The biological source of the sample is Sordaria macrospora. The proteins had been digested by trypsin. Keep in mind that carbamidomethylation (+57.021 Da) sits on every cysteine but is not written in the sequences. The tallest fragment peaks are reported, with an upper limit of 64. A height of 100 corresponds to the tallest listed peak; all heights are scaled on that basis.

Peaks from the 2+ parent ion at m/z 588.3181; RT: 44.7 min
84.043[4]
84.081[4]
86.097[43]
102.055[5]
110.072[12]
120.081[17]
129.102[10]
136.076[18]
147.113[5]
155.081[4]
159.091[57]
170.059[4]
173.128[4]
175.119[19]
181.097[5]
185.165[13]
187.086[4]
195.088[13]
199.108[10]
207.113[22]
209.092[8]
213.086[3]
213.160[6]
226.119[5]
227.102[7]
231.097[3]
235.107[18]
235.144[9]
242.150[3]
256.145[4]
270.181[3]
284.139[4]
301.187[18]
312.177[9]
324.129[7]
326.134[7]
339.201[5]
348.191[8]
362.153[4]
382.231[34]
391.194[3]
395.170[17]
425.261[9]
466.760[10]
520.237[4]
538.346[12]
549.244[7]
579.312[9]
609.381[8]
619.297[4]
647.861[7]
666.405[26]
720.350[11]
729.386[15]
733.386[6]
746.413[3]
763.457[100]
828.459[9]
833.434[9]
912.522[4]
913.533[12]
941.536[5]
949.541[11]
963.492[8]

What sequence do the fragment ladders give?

A neutral mass of 1174.622 Da follows from the precursor at m/z 588.3181 with charge 2+.

y fragments, read from the C-terminus, starting with one water and one proton (19.018):
y1 175.119: +156.101 = R
y2 312.177: +137.058 = H
y3 425.261: +113.084 = L/I
y4 538.346: +113.085 = L/I
y5 609.381: +71.035 = A
y6 666.405: +57.024 = G
y7 763.457: +97.052 = P
y8 949.541: +186.084 = W
MH+ - last y ion: 226.09 = tentatively E + P, order unknown

What the steps support is <226.09>WPGALLHR; they leave the rest open. Mass does not tell L from I, so L stands for either.

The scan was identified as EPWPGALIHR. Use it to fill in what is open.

226.09 Da is EP, whose residues add up to 226.095.
The whole peptide comes to 1174.625 Da, against 1174.622 measured.

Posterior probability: 0.99
Peak identities: {"imm(E-H2O)": 84.04, "imm(L/I)": 86.10, "a1": 102.06, "imm(H)": 110.07, "PG internal": 155.08, "imm(W)": 159.09, "y1": 175.12, "a2": 199.11, "b2-H2O": 209.09, "PGA internal": 226.12, "b2": 227.10, "GAL internal": 242.15, "PW-CO internal": 256.15, "PW internal": 284.14, "y2": 312.18, "PGAL internal": 339.20, "y7 2+": 382.23, "b3-H2O": 395.17, "y3": 425.26, "y8-NH3 2+": 466.76, "y4": 538.35, "b5-H2O": 549.24, "precursor-H2O 2+": 579.31, "y5": 609.38, "y6": 666.41, "y7": 763.46, "y8": 949.54}
Probable co-eluting peptide: SFLVSNNLPGK [z=2] - y1 147.11, b2 235.11, y3 301.19, b3 348.19, y7 729.39, y8 828.46, y9 941.54